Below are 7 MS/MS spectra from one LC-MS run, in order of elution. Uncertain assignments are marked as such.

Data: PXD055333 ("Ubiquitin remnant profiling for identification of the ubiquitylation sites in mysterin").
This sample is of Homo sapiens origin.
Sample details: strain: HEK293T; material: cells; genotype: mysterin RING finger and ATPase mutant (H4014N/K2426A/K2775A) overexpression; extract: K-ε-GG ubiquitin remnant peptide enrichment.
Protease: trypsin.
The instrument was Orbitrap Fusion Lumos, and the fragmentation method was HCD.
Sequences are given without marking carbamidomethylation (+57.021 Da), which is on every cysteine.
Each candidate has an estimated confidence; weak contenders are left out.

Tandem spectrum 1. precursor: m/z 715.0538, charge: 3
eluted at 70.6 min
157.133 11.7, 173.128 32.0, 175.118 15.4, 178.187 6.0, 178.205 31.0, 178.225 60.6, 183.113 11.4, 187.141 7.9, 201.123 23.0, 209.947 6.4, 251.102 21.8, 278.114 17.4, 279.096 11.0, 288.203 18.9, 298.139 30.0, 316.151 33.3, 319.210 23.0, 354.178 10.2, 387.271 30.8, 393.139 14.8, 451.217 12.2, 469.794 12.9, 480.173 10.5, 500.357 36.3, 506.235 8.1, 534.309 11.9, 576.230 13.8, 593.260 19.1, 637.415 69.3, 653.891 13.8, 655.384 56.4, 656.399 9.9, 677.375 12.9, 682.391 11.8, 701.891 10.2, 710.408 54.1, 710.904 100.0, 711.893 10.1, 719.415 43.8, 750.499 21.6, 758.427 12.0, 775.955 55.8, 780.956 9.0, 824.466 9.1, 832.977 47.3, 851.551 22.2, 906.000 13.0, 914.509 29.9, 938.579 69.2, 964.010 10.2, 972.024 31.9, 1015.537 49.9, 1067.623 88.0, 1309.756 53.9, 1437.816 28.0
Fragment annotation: a_2 at 173.128; y_1 at 175.118; b_2-18 at 183.113; b_2 at 201.123; int. DY-28 at 251.102; int. YN at 278.114; int. DY at 279.096; y_2 at 288.203; b_3-18 at 298.139; b_3 at 316.151; y_5^2+ at 319.210; y_3 at 387.271; int. DYN at 393.139; y_8^2+ at 469.794; int. SDYN at 480.173; y_4 at 500.357; y_9^2+ at 534.309; b_5-17 at 576.230; b_5 at 593.260; y_5 at 637.415; y_10^2+ at 655.384; y_11-18^2+ at 710.408; y_11-17^2+ at 710.904; y_11^2+ at 719.415; y_6 at 750.499; y_12^2+ at 775.955; y_13-17^2+ at 824.466; y_13^2+ at 832.977; y_7 at 851.551; y_14-17^2+ at 906.000; y_14^2+ at 914.509; y_8 at 938.579; y_15^2+ at 972.024; y_16^2+ at 1015.537; y_9 at 1067.623; y_10 at 1309.756; y_11 at 1437.816
Ranked matches: {"LSDYNIQK[GG]ESTLHLVLR": "99%"}
Formula: C94H155N27O30 | Mass error: -1.7 ppm | Neutral mass: 2142.140 Da

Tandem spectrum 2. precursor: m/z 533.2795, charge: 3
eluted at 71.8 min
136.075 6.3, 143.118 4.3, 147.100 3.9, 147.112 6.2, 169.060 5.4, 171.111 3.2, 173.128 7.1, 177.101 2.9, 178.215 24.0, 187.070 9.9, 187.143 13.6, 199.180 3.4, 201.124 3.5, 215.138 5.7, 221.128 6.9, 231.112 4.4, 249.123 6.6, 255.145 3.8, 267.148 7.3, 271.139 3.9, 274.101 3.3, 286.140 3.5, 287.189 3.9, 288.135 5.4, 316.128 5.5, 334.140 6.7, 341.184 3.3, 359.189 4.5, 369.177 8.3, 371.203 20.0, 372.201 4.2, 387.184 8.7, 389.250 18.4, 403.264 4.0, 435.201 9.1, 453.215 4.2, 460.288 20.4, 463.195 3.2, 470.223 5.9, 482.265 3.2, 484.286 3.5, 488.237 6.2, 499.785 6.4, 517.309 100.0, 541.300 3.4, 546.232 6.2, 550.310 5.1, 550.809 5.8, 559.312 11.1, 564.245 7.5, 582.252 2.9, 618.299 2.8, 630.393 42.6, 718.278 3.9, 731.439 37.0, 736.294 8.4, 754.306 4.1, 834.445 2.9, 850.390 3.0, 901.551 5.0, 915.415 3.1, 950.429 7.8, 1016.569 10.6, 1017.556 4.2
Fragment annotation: int. GL-28 at 143.118; y_1 at 147.112; b_2-18 at 169.060; int. GL at 171.111; b_2 at 187.070; int. LT-28 at 187.143; int. LT at 215.138; int. FT-28 at 221.128; int. FT-18 at 231.112; int. FT at 249.123; int. TN[Deamidated]G at 274.101; int. N[Deamidated]GL at 286.140; b_3-18 at 316.128; b_3 at 334.140; int. GAK[GG] at 371.203; int. TN[Deamidated]GL at 387.184; y_2 at 389.250; int. GFFT at 453.215; y_3 at 460.288; b_4-18 at 463.195; int. LGAK[GG] at 484.286; y_9-18^2+ at 499.785; y_4 at 517.309; y_10-18^2+ at 550.310; y_10-17^2+ at 550.809; y_10^2+ at 559.312; b_5-18 at 564.245; b_5 at 582.252; y_5 at 630.393; y_6 at 731.439; b_7-18 at 736.294; b_7 at 754.306; y_8 at 901.551; b_9-18 at 950.429; y_9 at 1016.569
Ranked matches: {"EGFFTN[Deamidated]GLTLGAK[GG]K": "90%"}
Formula: C72H112N18O23 | Mass error: +1.2 ppm | Neutral mass: 1596.817 Da

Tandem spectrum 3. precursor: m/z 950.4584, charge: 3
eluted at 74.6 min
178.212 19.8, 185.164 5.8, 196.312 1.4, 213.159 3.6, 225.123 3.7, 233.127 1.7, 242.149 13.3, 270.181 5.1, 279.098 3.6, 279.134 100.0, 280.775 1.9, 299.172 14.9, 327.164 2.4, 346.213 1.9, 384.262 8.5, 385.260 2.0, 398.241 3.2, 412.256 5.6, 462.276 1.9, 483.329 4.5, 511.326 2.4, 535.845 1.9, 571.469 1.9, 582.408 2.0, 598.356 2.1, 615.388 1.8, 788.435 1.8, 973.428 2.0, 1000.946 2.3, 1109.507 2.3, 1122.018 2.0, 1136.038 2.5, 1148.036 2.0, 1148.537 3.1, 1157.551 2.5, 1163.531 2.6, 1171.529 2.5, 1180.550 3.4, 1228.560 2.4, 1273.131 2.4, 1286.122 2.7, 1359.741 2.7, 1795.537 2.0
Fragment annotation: b_3 at 299.172; b_4 at 398.241; b_19-18^2+ at 1136.038; y_10 at 1163.531; b_20-18^2+ at 1171.529; b_20^2+ at 1180.550
Ranked matches: {"VQAVCADVEK[GG]SERVVESCQAEVNK picked at isotope +1": "50%", "VQAVCADVEKSERVVESCQAEVNK[GG] picked at isotope +1": "10%"}
Positional isomers that this scan does not fully resolve.
Neutral mass: 2848.353 Da (M+1 peak)

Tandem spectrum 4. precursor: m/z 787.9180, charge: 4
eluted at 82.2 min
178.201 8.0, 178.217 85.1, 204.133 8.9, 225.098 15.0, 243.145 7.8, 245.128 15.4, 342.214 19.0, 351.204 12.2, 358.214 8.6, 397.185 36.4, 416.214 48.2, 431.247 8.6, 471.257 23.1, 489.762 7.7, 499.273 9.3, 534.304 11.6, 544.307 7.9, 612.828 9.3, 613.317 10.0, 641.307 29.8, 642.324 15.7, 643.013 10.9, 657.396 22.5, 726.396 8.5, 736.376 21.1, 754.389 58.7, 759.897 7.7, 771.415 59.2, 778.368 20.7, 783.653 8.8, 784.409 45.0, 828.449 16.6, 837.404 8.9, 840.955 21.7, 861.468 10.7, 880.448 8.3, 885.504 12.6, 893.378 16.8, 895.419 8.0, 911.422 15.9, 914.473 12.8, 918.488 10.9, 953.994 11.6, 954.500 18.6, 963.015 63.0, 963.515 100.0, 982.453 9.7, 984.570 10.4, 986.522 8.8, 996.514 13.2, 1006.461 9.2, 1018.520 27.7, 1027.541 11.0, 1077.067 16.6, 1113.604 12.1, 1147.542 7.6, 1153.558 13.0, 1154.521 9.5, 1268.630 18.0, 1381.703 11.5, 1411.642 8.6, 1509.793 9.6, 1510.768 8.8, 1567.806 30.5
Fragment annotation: y_2 at 204.133; b_2 at 225.098; int. PF at 245.128; int. K[GG]V at 342.214; int. PFL at 358.214; b_4 at 397.185; y_4 at 416.214; int. K[GG]VE at 471.257; b_8-18^2+ at 489.762; y_5 at 544.307; b_10^2+ at 612.828; b_6 at 641.307; y_6 at 657.396; a_7 at 726.396; b_7-18 at 736.376; b_7 at 754.389; prec-17^4+ at 783.653; y_14^2+ at 784.409; y_15^2+ at 840.955; y_8 at 885.504; y_16^2+ at 914.473; y_17-18^2+ at 953.994; y_17-17^2+ at 954.500; y_17^2+ at 963.015; y_17^2+ M+1 at 963.515; y_9 at 984.570; b_8 at 996.514; b_17^2+ at 1018.520; y_18^2+ at 1027.541; y_19^2+ at 1077.067; y_10 at 1113.604; y_14 at 1567.806
Ranked matches: {"HSATPFLK[GG]VEPFLPGHYEVLDLKPN[Deamidated]GK": "35%"}
Neutral mass: 3147.643 Da

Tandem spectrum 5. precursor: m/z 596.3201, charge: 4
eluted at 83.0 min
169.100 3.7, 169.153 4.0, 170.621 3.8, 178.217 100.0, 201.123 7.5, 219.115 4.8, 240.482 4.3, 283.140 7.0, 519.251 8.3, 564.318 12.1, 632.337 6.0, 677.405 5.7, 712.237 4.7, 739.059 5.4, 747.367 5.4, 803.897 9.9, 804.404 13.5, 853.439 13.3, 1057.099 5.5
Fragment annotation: b_2 at 169.100; int. PGQ at 283.140; y_5 at 519.251; b_6 at 564.318; y_6 at 632.337; b_7 at 677.405; y_7 at 747.367; y_13^2+ at 803.897; y_13^2+ M+1 at 804.404; y_14^2+ at 853.439
Ranked matches: {"PAPGQLLVSK[GG]FHFVDLAGSER": "90%"}
Formula: C108H168N30O31 | Mass error: +0.9 ppm | Neutral mass: 2381.251 Da

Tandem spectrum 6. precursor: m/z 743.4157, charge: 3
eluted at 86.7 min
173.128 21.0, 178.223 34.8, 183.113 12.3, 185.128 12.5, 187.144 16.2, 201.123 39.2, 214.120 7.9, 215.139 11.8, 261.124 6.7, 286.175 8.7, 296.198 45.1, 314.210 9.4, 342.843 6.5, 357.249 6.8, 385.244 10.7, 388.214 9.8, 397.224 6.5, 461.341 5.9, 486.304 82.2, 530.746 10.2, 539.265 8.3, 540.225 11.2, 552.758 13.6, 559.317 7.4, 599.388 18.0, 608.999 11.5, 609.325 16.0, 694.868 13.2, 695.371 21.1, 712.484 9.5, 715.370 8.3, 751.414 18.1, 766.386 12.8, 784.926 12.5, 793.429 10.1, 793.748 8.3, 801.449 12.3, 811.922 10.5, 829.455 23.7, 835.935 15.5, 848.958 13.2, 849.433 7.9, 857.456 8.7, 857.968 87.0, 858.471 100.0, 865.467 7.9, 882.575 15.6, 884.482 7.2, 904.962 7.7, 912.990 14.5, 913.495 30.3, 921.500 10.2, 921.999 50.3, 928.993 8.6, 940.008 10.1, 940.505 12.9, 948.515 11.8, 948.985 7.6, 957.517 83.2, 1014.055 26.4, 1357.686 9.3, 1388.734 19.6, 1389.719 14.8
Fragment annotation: no assignments
Ranked matches: no reliable match
Neutral mass: 2227.225 Da

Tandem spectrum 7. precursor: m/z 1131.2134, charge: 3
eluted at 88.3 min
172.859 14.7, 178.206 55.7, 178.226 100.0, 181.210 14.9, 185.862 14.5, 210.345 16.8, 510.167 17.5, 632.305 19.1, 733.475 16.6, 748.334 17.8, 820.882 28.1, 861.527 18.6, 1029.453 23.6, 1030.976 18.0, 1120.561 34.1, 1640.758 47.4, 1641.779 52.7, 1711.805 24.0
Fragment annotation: int. PSNYVA at 632.305; y_14^2+ at 820.882; b_10 at 1120.561; y_14 at 1640.758; y_15 at 1711.805
Ranked matches: {"SIATGK[GG]N[Deamidated]GYIPSNYVAPADSIQAEEWYFGK": "50%", "SIATGK[GG]NGYIPSNYVAPADSIQAEEWYFGK picked at isotope +1": "10%"}
The 1 Da shift has two readings: isotope or deamidation.
Neutral mass: 3390.618 Da